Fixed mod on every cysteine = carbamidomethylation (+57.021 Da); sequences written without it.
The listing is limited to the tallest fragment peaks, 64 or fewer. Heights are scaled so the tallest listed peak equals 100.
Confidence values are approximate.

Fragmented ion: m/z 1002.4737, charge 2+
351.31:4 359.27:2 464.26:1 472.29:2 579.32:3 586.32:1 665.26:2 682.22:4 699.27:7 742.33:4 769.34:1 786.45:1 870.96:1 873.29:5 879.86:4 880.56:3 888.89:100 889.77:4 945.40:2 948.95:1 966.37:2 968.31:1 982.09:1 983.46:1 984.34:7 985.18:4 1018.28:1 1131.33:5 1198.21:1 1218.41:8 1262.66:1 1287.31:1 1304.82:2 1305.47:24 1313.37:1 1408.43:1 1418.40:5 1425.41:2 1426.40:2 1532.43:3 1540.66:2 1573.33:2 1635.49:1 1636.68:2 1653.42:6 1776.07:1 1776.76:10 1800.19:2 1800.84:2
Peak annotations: y15++ 888.89; y11+ 1305.47; y15+ 1776.76; y10+ 1218.41; b6+ 699.27; b14+ 1653.42; y12+ 1418.40; b6-NH3+ 682.22; y3+ 351.31; y15-H2O++ 879.86; y6+ 742.33; y13+ 1532.43; y5+ 579.32; b14-NH3+ 1636.68; b12+ 1425.41
Hits:
- NLPFNISSEEMYDIFGK, high, 99%
Molecular formula: C91H134N20O29S
Explained intensity: 73%
Backbone bonds with an ion: 8 of 16
Protein match: Os03g0811700 protein (Os03g0811700, B9F6X3)
Taxon: Oryza sativa
Order taken from the database: N1-L2, P3-F4, S8-M11, D13-I14, F15-K17

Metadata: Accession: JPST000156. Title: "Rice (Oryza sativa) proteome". The sample is from Oryza sativa. Proteins were subjected to digestion with trypsin. Recorded on LTQ Orbitrap. Fragment tolerance: 0.5 m/z.